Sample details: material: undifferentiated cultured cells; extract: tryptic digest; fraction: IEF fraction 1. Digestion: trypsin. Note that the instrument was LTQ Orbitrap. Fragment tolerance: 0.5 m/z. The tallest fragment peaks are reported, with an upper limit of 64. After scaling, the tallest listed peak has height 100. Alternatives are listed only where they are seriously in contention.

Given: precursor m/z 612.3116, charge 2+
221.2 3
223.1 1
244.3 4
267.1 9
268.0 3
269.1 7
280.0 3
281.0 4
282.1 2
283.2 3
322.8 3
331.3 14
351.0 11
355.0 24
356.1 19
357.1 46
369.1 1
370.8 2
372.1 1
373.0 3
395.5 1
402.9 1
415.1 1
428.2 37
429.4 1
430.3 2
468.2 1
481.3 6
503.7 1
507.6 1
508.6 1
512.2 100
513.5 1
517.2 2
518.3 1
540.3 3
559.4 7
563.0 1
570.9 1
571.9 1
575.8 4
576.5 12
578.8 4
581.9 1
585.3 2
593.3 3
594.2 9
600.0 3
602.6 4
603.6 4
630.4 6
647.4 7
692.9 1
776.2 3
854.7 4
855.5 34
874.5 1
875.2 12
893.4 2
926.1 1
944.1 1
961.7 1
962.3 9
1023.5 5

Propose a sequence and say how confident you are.
* EAPAPQAEVSPK (very high)

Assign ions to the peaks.
244.3 y2, 280.0 b3-H2O, 331.3 y3, 351.0 b4-H2O, 428.2 y8²⁺, 430.3 y4, 512.2 y10²⁺, 559.4 y5, 576.5 b6-H2O, 594.2 b6, 630.4 y6, 647.4 b7-H2O, 855.5 y8, 1023.5 y10

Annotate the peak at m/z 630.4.
The m/z 630.4 peak is y6, meaning the last 6 residues (AEVSPK), charge 1+.